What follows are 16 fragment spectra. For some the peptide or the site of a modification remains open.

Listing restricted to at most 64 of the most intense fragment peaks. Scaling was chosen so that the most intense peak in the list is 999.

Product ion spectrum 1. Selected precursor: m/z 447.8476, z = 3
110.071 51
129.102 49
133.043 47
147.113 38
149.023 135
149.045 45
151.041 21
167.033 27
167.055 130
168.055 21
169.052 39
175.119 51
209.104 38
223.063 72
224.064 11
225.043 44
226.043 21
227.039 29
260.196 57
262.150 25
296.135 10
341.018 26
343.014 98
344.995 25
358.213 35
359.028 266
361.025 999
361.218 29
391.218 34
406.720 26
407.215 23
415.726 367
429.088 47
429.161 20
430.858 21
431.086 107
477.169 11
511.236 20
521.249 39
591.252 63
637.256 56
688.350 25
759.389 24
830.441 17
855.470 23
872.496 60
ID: C(+57.02)C(+57.02)RPSC(+57.02)C(+57.02)VSR
Match confidence: 0.90
Runners-up: n/a
Mass error: +0.3 ppm | Observed mass: 1340.521 Da | Order not fixed by the main ion series: P4-C6
Fragment annotation:
y1	175.119
y2	262.150
y3	361.218
y4	521.249
y8²⁺	511.236
y9²⁺	591.252
b3	477.169
a1	133.043

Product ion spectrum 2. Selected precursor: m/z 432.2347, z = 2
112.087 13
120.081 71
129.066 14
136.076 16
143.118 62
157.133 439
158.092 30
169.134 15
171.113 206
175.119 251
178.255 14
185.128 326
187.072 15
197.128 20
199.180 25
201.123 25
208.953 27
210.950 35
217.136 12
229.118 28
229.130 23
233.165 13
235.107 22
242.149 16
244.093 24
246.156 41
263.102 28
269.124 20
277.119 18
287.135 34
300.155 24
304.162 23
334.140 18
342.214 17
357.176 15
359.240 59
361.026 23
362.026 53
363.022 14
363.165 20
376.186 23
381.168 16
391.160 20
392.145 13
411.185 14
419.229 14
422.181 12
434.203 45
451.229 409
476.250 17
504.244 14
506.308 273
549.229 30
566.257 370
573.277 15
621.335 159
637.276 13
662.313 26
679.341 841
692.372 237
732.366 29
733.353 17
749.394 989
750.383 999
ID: IALDFQ(+0.98)R
Match confidence: 0.95
Runners-up: n/a
Mass error: -0.0 ppm | From protein: Galectin-3 (LGALS3, P17931) | Observed mass: 862.455 Da | Order not fixed by the main ion series: none
Fragment annotation:
y1	175.119
y2	304.162
y3	451.229
y4	566.257
y5	679.341
y6	750.383
b2	185.128
y1-NH3	158.092
y2-NH3	287.135
y3-NH3	434.203
y4-NH3	549.229
y5-NH3	662.313
y6-H2O	732.366
y6-NH3	733.353
a2	157.133
internal LD-CO	201.123
internal LD	229.118
internal DF-CO	235.107
internal DF	263.102
internal FQ(+0.98)	277.119
internal ALD	300.155
internal LDF	376.186
internal DFQ(+0.98)	392.145
imm. R-NH3	112.087
imm. F	120.081

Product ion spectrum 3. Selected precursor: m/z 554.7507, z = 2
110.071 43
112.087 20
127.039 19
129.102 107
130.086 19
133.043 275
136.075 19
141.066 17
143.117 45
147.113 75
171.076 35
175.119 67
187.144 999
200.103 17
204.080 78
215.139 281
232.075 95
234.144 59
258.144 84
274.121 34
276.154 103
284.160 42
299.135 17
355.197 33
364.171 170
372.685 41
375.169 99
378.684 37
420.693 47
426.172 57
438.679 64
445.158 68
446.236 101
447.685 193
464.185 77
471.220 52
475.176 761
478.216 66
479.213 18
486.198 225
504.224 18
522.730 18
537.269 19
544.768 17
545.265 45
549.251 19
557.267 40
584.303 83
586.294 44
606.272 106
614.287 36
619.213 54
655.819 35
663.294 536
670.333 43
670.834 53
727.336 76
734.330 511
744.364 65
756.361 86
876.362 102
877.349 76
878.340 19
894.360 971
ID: TLC(+57.02)AGGASDEK
Match confidence: 0.99
Runners-up: n/a
Mass error: +0.2 ppm | From protein: Podocalyxin (PODXL, O00592) | Observed mass: 1107.487 Da | Order not fixed by the main ion series: S8-D9
Fragment annotation:
y1	147.113
y2	276.154
y4	478.216
y5	549.251
y6	606.272
y7	663.294
y8	734.330
y9	894.360
y9²⁺	447.685
y10²⁺	504.224
b2	215.139
b3	375.169
y1-H2O	129.102
y1-NH3	130.086
y2-H2O	258.144
y9-H2O²⁺	438.679
a2	187.144
internal C(+57.02)A-CO	204.080
internal C(+57.02)A	232.075
internal LC(+57.02)	274.121
imm. C(cam)	133.043

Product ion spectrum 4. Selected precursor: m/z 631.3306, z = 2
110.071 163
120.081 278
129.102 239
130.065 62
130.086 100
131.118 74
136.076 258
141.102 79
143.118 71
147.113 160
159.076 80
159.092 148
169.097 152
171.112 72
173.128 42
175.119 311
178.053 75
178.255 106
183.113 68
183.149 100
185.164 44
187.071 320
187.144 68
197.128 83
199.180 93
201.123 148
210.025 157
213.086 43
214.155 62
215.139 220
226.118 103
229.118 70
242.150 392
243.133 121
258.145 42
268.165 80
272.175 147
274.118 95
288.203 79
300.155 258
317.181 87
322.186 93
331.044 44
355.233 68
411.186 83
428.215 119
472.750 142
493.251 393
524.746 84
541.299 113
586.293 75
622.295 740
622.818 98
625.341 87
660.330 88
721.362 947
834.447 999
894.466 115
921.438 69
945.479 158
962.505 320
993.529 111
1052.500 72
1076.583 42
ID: GQ(+0.98)LQLVEGNFR
Match confidence: 0.99
Runners-up: n/a
Mass error: +0.3 ppm | From protein: Laminin subunit alpha-5 (LAMA5, O15230) | Observed mass: 1260.647 Da | Order not fixed by the main ion series: G1-Q2, G8-N9
Fragment annotation:
y1	175.119
y2	322.186
y4	493.251
y5	622.295
y6	721.362
y7	834.447
y8	962.505
b2	187.071
b3	300.155
b4	428.215
b5	541.299
y8-NH3	945.479
y8-H2O²⁺	472.750
b4-NH3	411.186
a2	159.076
parent-NH3²⁺	622.818
internal VE-CO	201.123
internal LQ-CO	214.155
internal Q(+0.98)L-CO	215.139
internal VE	229.118
internal LQ	242.150
internal Q(+0.98)L	243.133
internal LQL	355.233
imm. F	120.081

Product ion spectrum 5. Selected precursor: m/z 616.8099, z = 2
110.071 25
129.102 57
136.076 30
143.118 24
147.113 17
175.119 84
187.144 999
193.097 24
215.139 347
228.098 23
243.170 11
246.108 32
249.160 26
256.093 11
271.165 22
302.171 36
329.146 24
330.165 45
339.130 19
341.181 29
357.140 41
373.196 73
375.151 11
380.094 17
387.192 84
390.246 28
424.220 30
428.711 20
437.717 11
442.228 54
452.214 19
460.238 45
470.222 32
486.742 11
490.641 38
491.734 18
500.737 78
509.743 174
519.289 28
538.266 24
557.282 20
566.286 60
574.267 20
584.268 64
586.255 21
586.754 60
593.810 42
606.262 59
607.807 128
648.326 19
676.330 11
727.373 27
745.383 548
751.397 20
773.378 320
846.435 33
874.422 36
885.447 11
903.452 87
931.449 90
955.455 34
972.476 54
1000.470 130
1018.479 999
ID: TLSGT(+27.99)PEESKR
Match confidence: 0.65
Runners-up: TLS(+27.99)GTPEESKR, probability 0.20
The peaks do not settle the modification site.
From protein: Isoform 4 of Collagen alpha-3(VI) chain (COL6A3, P12111-4) | Observed mass: 1231.605 Da
Fragment annotation (first sequence):
y1	175.119
y3	390.246
y4	519.289
y5	648.326
y6	745.383
y6²⁺	373.196
y7	874.422
y7²⁺	437.717
y8	931.449
y9	1018.479
y9²⁺	509.743
y10²⁺	566.286
b2	215.139
b3	302.171
y6-H2O	727.373
y7-H2O²⁺	428.711
y9-H2O	1000.470
y9-H2O²⁺	500.737
y10-H2O²⁺	557.282
b4-H2O	341.181
b5-H2O	470.222
a2	187.144
parent-H2O²⁺	607.807

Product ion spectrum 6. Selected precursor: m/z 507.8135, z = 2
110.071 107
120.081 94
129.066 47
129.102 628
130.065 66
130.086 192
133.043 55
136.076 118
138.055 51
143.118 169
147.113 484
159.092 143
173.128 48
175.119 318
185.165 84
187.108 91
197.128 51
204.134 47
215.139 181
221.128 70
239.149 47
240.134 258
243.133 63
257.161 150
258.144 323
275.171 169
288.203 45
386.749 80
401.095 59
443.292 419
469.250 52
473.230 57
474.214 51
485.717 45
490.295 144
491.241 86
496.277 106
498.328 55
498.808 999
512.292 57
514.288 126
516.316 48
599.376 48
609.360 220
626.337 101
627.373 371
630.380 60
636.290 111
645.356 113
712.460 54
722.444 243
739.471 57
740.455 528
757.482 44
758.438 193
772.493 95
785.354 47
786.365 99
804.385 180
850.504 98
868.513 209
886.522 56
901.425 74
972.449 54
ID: ELK(+14.02)ELIQK
Match confidence: 0.45
Runners-up: ELK(+14.02)ELLQK, probability 0.45
I/L variants: identical fragment masses.
Observed mass: 1013.612 Da
Fragment annotation (first sequence):
y1	147.113
y2	275.171
y5	630.380
y6	772.493
y6²⁺	386.749
y7²⁺	443.292
b2	243.133
b4	514.288
b5	627.373
b6	740.455
b7	868.513
y1-H2O	129.102
y1-NH3	130.086
y2-H2O	257.161
y2-NH3	258.144
b4-H2O	496.277
b5-H2O	609.360
b6-H2O	722.444
b7-H2O	850.504
a2	215.139
a5	599.376
a6	712.460
parent-H2O²⁺	498.808
internal LK(+14.02)EL	498.328

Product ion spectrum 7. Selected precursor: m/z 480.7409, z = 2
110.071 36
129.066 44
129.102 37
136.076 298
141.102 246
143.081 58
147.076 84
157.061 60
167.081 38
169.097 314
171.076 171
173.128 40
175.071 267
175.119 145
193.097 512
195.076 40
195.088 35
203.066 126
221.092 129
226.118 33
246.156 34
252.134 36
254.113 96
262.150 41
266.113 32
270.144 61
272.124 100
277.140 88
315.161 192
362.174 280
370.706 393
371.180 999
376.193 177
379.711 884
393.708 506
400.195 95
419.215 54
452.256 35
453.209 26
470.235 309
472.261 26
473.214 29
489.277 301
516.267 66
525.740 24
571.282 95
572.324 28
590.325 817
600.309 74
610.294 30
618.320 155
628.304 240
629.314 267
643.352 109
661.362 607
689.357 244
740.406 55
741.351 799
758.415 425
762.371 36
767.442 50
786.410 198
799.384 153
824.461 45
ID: SSPAT(+27.99)ADKR
Match confidence: 0.45
Runners-up: S(+27.99)SPATADKR, probability 0.20; SS(+27.99)PATADKR, probability 0.20
The peaks do not settle the modification site.
From protein: Protein Shroom3 (SHROOM3, Q8TF72) | Observed mass: 959.467 Da
Fragment annotation (first sequence):
y1	175.119
y4	489.277
y5	618.320
y6	689.357
y7	786.410
y7²⁺	393.708
b2	175.071
b3	272.124
y5-H2O	600.309
b2-H2O	157.061
b3-H2O	254.113
a2	147.076

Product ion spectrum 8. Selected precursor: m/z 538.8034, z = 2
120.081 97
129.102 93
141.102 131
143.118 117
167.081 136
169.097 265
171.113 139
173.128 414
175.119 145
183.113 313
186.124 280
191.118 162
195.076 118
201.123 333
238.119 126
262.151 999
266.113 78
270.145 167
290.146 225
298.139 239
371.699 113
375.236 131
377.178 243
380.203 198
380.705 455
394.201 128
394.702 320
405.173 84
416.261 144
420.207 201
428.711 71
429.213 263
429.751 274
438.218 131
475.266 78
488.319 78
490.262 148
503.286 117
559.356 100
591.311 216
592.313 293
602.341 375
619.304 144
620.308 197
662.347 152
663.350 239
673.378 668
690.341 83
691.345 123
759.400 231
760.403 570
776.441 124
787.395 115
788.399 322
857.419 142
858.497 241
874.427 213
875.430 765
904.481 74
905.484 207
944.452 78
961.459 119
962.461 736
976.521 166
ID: AFK(+57.02)AWAVAR
Match confidence: 0.90
Runners-up: n/a
Mass error: -0.4 ppm | From protein: Albumin (ALB, P02768) | Observed mass: 1075.592 Da | Order not fixed by the main ion series: A6-A8
Fragment annotation:
y1	175.119
y4	416.261
y5	602.341
y6	673.378
y7	858.497
y7²⁺	429.751
y8²⁺	503.286
b4	475.266
a2	191.118
imm. F	120.081

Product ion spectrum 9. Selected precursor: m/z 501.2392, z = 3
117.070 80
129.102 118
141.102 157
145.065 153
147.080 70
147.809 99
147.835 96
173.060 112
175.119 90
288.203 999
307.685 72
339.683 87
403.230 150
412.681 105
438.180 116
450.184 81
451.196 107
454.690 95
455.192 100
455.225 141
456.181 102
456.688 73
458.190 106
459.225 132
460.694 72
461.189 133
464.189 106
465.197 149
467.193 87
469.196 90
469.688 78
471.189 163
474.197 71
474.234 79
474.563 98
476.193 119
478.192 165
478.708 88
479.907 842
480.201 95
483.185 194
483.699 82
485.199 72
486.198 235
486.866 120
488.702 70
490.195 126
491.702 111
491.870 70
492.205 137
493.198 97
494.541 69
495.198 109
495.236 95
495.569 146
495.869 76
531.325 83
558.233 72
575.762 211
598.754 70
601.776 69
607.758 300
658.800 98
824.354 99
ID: K(+57.02)NHEEEM(+15.99)KDLR
Match confidence: 0.75
Runners-up: KNH(+57.02)EEEM(+15.99)KDLR, probability 0.05
The peaks do not settle the modification site.
Observed mass: 1500.696 Da
Fragment annotation (first sequence):
y1	175.119
y2	288.203
y3	403.230
y4	531.325
y5²⁺	339.683
y9²⁺	601.776
y10²⁺	658.800
b6	824.354
b6²⁺	412.681
b7²⁺	486.198
b9²⁺	607.758
y5-CH4SO²⁺	307.685
b9-H2O²⁺	598.754
parent-CH4SO³⁺	479.907
parent-H2O³⁺	495.236
parent-NH3³⁺	495.569

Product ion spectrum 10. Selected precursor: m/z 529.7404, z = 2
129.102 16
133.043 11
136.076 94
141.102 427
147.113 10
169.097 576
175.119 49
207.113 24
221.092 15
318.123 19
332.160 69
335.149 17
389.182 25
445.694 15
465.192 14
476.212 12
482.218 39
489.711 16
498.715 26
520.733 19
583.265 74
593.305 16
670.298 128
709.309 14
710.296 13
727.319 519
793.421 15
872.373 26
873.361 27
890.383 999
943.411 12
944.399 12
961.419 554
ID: PAYGSTFC(+57.02)R
Match confidence: 0.99
Runners-up: n/a
Mass error: +1.1 ppm | From protein: Keratin-associated protein 13-2 (KRTAP13-2, Q52LG2) | Observed mass: 1057.466 Da | Order not fixed by the main ion series: none
Fragment annotation:
y1	175.119
y2	335.149
y3	482.218
y4	583.265
y5	670.298
y6	727.319
y7	890.383
y7²⁺	445.694
y8	961.419
b2	169.097
b3	332.160
b4	389.182
b5	476.212
y2-NH3	318.123
y3-NH3	465.192
y6-H2O	709.309
y6-NH3	710.296
y7-H2O	872.373
y7-NH3	873.361
y8-H2O	943.411
y8-NH3	944.399
a2	141.102
parent-H2O²⁺	520.733
internal YG	221.092
imm. C(cam)	133.043
imm. Y	136.076

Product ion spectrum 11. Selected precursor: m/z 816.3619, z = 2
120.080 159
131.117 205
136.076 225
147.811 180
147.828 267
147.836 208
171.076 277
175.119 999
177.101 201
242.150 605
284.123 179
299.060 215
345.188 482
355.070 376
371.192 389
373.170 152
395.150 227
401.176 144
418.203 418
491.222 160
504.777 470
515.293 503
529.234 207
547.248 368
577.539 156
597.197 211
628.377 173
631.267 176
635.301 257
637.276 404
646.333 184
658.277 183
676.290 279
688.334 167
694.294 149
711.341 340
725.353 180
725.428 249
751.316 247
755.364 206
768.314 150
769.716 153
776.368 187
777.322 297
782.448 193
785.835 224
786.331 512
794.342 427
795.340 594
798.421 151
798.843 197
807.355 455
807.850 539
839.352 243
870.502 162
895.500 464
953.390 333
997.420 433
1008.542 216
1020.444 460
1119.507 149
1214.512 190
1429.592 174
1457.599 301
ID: no confident match
Observed mass: 1630.709 Da

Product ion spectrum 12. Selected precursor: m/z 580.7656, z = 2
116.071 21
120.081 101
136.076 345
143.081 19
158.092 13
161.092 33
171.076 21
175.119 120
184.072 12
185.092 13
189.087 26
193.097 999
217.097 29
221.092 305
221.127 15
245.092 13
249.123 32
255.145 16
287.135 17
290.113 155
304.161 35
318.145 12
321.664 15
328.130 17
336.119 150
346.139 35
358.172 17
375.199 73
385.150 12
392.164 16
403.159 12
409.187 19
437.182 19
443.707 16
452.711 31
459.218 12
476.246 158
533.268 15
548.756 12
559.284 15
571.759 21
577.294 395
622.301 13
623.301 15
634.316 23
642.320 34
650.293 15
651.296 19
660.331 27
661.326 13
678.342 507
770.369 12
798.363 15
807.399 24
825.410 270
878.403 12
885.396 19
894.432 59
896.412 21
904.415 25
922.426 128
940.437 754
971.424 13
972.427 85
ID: GYS(+27.99)FTTTAER
Match confidence: 0.90
Runners-up: n/a
Mass error: +1.8 ppm | Observed mass: 1159.517 Da | Order not fixed by the main ion series: G1-Y2
Fragment annotation:
y1	175.119
y2	304.161
y3	375.199
y4	476.246
y5	577.294
y6	678.342
y7	825.410
y8	940.437
b2	221.092
b3	336.119
y1-NH3	158.092
y2-NH3	287.135
y3-NH3	358.172
y4-NH3	459.218
y5-H2O	559.284
y6-H2O	660.331
y7-H2O	807.399
y8-H2O	922.426
a2	193.097
parent-H2O²⁺	571.759
internal FT-CO	221.127
internal FT	249.123
imm. F	120.081
imm. Y	136.076

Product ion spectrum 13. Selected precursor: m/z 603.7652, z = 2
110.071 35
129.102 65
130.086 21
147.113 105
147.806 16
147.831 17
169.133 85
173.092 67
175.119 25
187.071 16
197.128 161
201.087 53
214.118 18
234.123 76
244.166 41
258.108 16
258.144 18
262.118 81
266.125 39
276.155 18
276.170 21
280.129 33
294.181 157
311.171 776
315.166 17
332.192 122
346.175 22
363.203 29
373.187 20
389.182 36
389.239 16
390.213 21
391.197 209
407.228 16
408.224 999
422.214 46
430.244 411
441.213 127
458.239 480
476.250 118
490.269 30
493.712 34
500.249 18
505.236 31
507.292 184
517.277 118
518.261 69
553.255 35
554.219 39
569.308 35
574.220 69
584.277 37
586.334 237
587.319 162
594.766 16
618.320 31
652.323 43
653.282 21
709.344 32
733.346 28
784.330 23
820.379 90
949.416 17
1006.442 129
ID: AEGESDLENSR
Match confidence: 0.90
Runners-up: n/a
Mass error: -0.1 ppm | From protein: Talin-1 (TLN1, Q9Y490) | Observed mass: 1205.516 Da | Order not fixed by the main ion series: A1-E2, E8-S10
Fragment annotation:
y1	175.119
y4	505.236
y5	618.320
y6	733.346
y7	820.379
y8	949.416
y9	1006.442
b2	201.087
b3	258.108
a2	173.092

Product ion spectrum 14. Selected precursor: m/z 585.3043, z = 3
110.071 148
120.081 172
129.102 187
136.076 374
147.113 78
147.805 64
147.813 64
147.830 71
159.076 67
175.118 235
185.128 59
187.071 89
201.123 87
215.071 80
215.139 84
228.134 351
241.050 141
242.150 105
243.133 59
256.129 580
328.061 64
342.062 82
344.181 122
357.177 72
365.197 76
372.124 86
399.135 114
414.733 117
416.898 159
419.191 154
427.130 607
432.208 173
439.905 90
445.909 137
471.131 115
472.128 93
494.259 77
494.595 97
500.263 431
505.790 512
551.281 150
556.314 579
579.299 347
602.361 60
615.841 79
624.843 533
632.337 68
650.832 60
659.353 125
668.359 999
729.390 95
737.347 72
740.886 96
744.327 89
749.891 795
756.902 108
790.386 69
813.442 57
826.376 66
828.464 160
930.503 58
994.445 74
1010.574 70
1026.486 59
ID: (+27.99)-GGIYSHTPVSLGRPER
Match confidence: 0.35
Runners-up: n/a
Observed mass: 1752.891 Da
Fragment annotation:
y1	175.118
y9	1010.574
y9²⁺	505.790
y10²⁺	556.314
y11²⁺	624.843
y12²⁺	668.359
y13²⁺	749.891
y13³⁺	500.263
b3	256.129
b4	419.191
b7	744.327
y11-H2O²⁺	615.841
y12-H2O²⁺	659.353
y13-H2O²⁺	740.886
a3	228.134
parent-H2O³⁺	579.299
internal SL	201.123
imm. H	110.071
imm. Y	136.076

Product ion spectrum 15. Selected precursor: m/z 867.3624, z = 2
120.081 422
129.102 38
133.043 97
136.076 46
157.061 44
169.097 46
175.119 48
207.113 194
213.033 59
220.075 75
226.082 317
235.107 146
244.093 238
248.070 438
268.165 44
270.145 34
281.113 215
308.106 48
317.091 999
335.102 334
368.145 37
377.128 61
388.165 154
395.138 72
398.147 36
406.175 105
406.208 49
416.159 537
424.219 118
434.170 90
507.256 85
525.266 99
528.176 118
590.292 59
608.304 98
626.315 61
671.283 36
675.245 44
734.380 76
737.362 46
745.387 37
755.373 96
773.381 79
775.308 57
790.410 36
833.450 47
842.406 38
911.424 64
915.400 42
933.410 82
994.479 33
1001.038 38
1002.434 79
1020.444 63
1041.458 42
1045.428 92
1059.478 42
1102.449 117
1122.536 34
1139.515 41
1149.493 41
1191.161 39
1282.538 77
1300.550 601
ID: SC(+57.02)SVPTGPATTFC(+57.02)SFD
Match confidence: 0.99
Runners-up: n/a
Mass error: +1.7 ppm | From protein: Keratin-associated protein 3-1 (KRTAP3-1, Q9BYR8) | Observed mass: 1732.710 Da | Order not fixed by the main ion series: S1-C2, P5-T6, P8-T11, F15-D16
Fragment annotation:
y2	281.113
y3	368.145
y4	528.176
y5	675.245
y9	1045.428
y10	1102.449
y12	1300.550
b2	248.070
b3	335.102
b4	434.170
b11	1059.478
y12-H2O	1282.538
b3-H2O	317.091
b4-H2O	416.159
b7-H2O	671.283
b11-H2O	1041.458
a2	220.075
a4	406.175
internal PA	169.097
internal SF-CO	207.113
internal SF	235.107
internal PAT	270.145
internal FC(+57.02)	308.106
internal FC(+57.02)S-H2O	377.128
internal FC(+57.02)S	395.138
internal PTGPA	424.219
internal PTGPAT	525.266
imm. F	120.081
imm. C(cam)	133.043

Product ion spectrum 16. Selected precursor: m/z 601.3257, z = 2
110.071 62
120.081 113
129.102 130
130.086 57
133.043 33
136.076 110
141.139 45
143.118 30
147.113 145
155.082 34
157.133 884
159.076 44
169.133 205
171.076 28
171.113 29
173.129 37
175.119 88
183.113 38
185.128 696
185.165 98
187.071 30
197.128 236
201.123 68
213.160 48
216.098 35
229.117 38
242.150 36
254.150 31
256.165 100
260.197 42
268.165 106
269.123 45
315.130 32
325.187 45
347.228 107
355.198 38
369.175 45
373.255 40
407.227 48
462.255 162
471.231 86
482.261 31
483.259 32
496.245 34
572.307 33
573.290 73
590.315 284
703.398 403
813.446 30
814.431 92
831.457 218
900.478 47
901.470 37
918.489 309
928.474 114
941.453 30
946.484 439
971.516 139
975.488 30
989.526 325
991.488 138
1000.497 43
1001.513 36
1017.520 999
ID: ALAS(+27.99)QLQDSLK
Match confidence: 0.90
Runners-up: n/a
Mass error: +1.5 ppm | From protein: Vinculin (VCL, P18206) | Observed mass: 1200.637 Da | Order not fixed by the main ion series: A1-L2
Fragment annotation:
y1	147.113
y2	260.197
y3	347.228
y4	462.255
y5	590.315
y6	703.398
y7	831.457
y8	946.484
y9	1017.520
b2	185.128
b3	256.165
y1-H2O	129.102
y1-NH3	130.086
y5-H2O	572.307
y5-NH3	573.290
y7-H2O	813.446
y7-NH3	814.431
y7-H2O²⁺	407.227
y8-H2O	928.474
y9-NH3	1000.497
a2	157.133
internal AS(+27.99)-CO	159.076
internal SL-CO	173.129
internal SL-H2O	183.113
internal AS(+27.99)	187.071
internal SL	201.123
internal QL	242.150
internal AS(+27.99)Q	315.130

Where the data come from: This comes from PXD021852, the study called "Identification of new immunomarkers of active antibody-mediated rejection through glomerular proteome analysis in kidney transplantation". Sample: Homo sapiens. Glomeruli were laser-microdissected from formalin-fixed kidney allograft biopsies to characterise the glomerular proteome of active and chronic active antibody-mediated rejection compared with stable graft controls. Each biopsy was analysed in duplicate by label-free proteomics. The proteins underwent trypsin digestion. The data come from Orbitrap Fusion Lumos.